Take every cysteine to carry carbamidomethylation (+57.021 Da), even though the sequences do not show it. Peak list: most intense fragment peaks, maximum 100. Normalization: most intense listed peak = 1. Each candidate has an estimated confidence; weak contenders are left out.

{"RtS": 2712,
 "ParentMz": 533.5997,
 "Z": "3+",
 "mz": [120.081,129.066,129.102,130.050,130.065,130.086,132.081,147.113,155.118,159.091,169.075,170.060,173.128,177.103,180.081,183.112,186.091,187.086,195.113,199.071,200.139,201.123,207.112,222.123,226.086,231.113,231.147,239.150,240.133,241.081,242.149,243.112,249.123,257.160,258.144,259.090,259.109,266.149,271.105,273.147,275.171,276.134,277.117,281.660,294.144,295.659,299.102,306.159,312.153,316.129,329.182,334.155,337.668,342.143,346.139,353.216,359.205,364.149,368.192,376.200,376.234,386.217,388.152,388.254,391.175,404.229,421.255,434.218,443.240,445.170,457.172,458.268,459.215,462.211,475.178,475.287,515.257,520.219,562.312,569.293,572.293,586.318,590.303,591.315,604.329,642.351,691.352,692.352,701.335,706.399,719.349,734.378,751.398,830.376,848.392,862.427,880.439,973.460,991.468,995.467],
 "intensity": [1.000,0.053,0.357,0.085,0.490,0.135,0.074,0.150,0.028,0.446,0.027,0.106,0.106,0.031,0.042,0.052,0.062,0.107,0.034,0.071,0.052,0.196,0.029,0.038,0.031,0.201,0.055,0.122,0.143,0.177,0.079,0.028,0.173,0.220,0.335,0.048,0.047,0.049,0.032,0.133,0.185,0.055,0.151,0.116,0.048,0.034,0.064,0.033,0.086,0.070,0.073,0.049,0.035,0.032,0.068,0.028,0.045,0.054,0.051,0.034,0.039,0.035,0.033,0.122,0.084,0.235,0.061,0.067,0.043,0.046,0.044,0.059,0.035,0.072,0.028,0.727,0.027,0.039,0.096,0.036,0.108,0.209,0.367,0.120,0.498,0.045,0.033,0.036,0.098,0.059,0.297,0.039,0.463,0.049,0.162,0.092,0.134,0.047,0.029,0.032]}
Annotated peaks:
120.081  b(3)-H2O²⁺
475.287  y(4)
604.329  y(5)
751.398  y(6)
159.091  imm(W)
590.303  b(5)
129.102  y(1)-H2O
258.144  y(2)-NH3
719.349  b(6)
404.229  b(4)
257.160  b(3)
586.318  y(5)-H2O
201.123  internal SL
275.171  y(2)
241.081  internal EE-H2O
249.123  internal EF-CO
848.392  b(7)
277.117  internal EF
147.113  y(1)
240.133  b(3)-NH3
130.086  y(1)-NH3
880.439  y(7)
239.150  b(3)-H2O
388.254  y(3)
572.293  b(5)-H2O
173.128  internal SL-CO
701.335  b(6)-H2O
562.312  a(5)
862.427  y(7)-H2O
391.175  internal GFW
242.149  internal LQ
329.182  internal SLQ
462.211  internal AGFW
316.129  internal WE
346.139  internal FES-H2O
276.134  internal AGF
364.149  internal FES
129.066  internal AG
200.139  b(2)
183.112  b(2)-NH3
334.155  internal FW
830.376  b(7)-H2O
259.090  internal EE
259.109  internal EF-H2O
445.170  internal WEE
520.219  internal GFWE
376.234  a(4)
386.217  b(4)-H2O
295.659  b(5)²⁺
376.200  y(6)²⁺
306.159  internal FW-CO
691.352  a(6)
995.467  b(8)
991.468  y(8)-H2O
Proposed peptide: KAGFWEEFESLQK, probability 0.99
PTMs: none
Formula: C75H107N17O22
Precursor error: -0.2 ppm
Explained intensity: 74%
Protein: Tyrosine-protein phosphatase non-receptor type 6 (PTPN6, P29350)
Protein positions: 241-253
Organism: Homo sapiens
Precursor neutral mass: 1597.777 Da
Residues whose order the peaks leave open: K1-A2

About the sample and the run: Origin (species): Homo sapiens. Precursors were fragmented using HCD.